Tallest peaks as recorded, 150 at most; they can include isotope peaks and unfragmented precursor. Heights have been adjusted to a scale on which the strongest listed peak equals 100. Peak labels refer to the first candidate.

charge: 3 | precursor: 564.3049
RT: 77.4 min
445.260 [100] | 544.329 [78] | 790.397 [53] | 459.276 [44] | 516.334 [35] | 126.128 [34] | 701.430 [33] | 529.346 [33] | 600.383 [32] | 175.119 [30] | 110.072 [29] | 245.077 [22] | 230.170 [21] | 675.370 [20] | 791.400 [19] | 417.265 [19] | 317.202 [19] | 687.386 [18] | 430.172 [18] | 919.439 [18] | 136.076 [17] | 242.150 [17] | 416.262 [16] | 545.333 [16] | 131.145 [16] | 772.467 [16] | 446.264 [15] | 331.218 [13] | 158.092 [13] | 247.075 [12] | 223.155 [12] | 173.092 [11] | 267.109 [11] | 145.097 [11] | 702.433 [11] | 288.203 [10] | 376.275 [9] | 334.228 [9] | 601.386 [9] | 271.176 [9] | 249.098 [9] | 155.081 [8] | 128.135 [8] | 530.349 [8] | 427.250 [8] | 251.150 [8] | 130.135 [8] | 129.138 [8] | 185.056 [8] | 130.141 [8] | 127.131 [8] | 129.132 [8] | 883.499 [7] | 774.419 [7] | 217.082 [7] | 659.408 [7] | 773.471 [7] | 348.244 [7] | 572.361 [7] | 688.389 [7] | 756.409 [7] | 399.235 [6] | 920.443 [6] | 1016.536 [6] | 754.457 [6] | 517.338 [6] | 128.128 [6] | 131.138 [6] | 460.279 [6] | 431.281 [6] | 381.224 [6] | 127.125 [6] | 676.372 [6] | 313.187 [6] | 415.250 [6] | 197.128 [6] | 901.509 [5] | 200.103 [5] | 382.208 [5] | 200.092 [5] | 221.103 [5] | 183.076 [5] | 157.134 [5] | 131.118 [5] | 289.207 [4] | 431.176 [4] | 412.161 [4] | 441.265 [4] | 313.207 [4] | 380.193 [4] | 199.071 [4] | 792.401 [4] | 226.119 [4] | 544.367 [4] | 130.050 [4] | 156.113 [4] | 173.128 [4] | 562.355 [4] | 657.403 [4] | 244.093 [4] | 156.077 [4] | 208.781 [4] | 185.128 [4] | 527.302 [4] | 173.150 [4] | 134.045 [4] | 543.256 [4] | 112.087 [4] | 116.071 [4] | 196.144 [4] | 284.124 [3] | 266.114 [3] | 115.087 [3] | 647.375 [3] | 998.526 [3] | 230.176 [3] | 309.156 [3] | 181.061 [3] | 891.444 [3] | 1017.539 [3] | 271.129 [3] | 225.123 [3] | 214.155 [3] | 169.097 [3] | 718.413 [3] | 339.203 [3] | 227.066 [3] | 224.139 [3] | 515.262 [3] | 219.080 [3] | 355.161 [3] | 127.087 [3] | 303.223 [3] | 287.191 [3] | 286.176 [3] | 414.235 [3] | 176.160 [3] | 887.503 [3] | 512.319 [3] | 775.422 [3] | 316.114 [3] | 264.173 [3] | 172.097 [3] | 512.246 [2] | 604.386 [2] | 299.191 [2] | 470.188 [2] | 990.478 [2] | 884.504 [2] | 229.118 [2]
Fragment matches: 175.119 (y1 +R), 288.203 (y2 +L), 416.262 (y3 +Q), 529.346 (y4 +L), 600.383 (y5 +A), 701.430 (y6 +T), 772.467 (y7 +A), 901.509 (y8 +E), 1016.536 (y9 +D), 317.202 (b1 +[+229.1629]-S), 445.260 (b2 +Q), 544.329 (b3 +V), 675.370 (b4 +M), 790.397 (b5 +D), 919.439 (b6 +E), 990.478 (b7 +A), 158.092 (y1-NH3), 271.176 (y2-NH3), 399.235 (y3-NH3), 512.319 (y4-NH3), 754.457 (y7-H2O), 883.499 (y8-H2O), 998.526 (y9-H2O), 427.250 (b2-H2O), 527.302 (b3-NH3), 417.265 (a2), 516.334 (a3), 647.375 (a4), 891.444 (a6), 145.097 (internal AT-CO), 155.081 (internal AT-H2O), 157.134 (internal AL-CO), 173.092 (internal AT), 185.128 (internal AL), 214.155 (internal LQ-CO), 217.082 (internal DE-CO), 219.080 (internal MD-CO), 227.066 (internal DE-H2O), 242.150 (internal LQ), 245.077 (internal DE), 247.075 (internal MD), 286.176 (internal TAL), 313.187 (internal ALQ), 316.114 (internal DEA), 414.235 (internal TALQ), 112.087 (imm R-NH3), 230.170 (whole tag), 126.128 (reporter ion), 127.125 (reporter ion), 127.131 (reporter ion), 128.128 (reporter ion), 128.135 (reporter ion), 129.132 (reporter ion), 129.138 (reporter ion), 130.135 (reporter ion), 130.141 (reporter ion), 131.138 (reporter ion), 131.145 (reporter ion), 289.207 (y2 isotope), 446.264 (b2 isotope), 517.338 (a3 isotope), 530.349 (y4 isotope), 545.333 (b3 isotope), 601.386 (y5 isotope), 676.372 (b4 isotope), 702.433 (y6 isotope), 773.471 (y7 isotope), 791.400 (b5 isotope), 792.401 (b5 2nd isotope), 884.504 (y8-H2O isotope), 920.443 (b6 isotope), 1017.539 (y9 isotope)
Likeliest peptide: [+229.1629]-SQVMDEATALQLR
Confidence: 99%
Mods: a TMT 6/10/11-plex tag on the N-terminus
Chemical formula: C68[13C]4H124N19[15N]O24S
Monoisotopic mass: 1689.8923 Da
Error: +0.4 ppm
Bonds covered: 12 of 12
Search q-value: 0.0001
Organism: Homo sapiens
Neutral mass: 1689.893 Da
Order taken from the database: none

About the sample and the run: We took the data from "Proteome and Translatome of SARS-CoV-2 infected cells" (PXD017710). Sample origin: Homo sapiens. The sample: run type: fraction series; material: cells; fraction: 3. The peptides result from digestion with trypsin. The instrument in this experiment was Q Exactive HF; ions were fragmented by HCD.